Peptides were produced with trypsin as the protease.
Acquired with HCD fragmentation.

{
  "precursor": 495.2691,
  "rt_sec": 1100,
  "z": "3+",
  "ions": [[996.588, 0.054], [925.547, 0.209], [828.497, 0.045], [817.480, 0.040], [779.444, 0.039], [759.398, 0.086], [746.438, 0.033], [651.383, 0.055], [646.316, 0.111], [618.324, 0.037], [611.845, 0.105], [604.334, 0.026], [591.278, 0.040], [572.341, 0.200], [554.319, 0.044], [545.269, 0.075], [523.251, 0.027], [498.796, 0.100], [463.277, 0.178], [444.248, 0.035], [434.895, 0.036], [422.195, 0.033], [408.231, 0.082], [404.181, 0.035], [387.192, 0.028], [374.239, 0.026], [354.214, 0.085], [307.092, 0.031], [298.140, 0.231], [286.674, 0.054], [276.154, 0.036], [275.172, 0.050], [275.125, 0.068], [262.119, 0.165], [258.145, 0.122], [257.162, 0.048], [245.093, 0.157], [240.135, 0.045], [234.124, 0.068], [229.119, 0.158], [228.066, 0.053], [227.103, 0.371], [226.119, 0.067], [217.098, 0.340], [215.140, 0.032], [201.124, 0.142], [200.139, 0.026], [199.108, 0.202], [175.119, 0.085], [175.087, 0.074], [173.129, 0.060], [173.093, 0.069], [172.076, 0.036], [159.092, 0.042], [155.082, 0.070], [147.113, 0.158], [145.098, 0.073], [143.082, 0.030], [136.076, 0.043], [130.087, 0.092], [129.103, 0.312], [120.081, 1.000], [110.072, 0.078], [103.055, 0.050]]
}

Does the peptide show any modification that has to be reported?
None to report.

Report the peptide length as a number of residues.
14 residues in total.

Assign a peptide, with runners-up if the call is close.
FNPEAPGAKPTVQK [99%]

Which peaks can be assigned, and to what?
147.113 = y1, 275.172 = y2, 374.239 = y3, 572.341 = y5, 286.674 = y5++, 828.497 = y8, 925.547 = y9, 463.277 = y9++, 996.588 = y10, 498.796 = y10++, 611.845 = y12++, 408.231 = y12+++, 262.119 = b2, 129.103 = y1-H2O, 130.087 = y1-NH3, 257.162 = y2-H2O, 258.145 = y2-NH3, 245.093 = b2-NH3, 234.124 = a2, 155.082 = internal PG, 173.129 = internal TV-CO, 199.108 = internal PT, 200.139 = internal AK, 201.124 = internal TV, 226.119 = internal APG, 227.103 = internal PE, 298.140 = internal PEA, 354.214 = internal PGAK, 523.251 = internal PEAPGA, 120.081 = imm F